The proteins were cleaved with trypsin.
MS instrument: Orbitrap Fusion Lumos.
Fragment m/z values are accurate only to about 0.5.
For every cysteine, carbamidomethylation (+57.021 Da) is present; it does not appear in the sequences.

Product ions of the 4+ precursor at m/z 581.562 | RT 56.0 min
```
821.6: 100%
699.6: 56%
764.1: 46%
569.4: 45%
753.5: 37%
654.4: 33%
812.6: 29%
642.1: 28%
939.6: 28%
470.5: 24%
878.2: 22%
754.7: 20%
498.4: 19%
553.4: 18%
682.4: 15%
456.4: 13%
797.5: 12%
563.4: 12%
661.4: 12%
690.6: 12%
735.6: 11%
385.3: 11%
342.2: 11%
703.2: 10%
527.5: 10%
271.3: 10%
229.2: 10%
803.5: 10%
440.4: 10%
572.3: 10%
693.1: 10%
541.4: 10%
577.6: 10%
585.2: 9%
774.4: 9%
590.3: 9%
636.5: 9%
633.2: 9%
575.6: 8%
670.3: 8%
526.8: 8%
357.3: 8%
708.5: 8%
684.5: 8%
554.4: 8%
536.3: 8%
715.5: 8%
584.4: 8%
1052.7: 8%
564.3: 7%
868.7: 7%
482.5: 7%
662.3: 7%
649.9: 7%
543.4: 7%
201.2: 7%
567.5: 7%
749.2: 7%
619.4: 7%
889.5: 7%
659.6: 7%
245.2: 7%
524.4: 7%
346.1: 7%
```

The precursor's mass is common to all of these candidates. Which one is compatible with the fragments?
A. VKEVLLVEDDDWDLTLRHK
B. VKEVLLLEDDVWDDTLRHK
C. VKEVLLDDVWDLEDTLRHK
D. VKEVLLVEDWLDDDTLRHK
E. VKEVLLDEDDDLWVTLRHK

Option E: VKEVLLDEDDDLWVTLRHK. Matches among the b and y ions: 13 for A, 14 for B, 16 for C, 14 for D and 23 for E.

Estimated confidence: 99%
Assignments:
mz,ion
440.4,y3
553.4,y4
654.4,y5
753.5,y6
939.6,y7
470.5,y7²⁺
1052.7,y8
526.8,y8²⁺
584.4,y9²⁺
642.1,y10²⁺
699.6,y11²⁺
764.1,y12²⁺
821.6,y13²⁺
878.2,y14²⁺
357.3,b3
456.4,b4
569.4,b5
682.4,b6
797.5,b7
636.5,b11²⁺
693.1,b12²⁺
536.3,y4-NH3
690.6,y11-H2O²⁺
812.6,y13-H2O²⁺
541.4,a5
554.4,y4 13C
754.7,y6 13C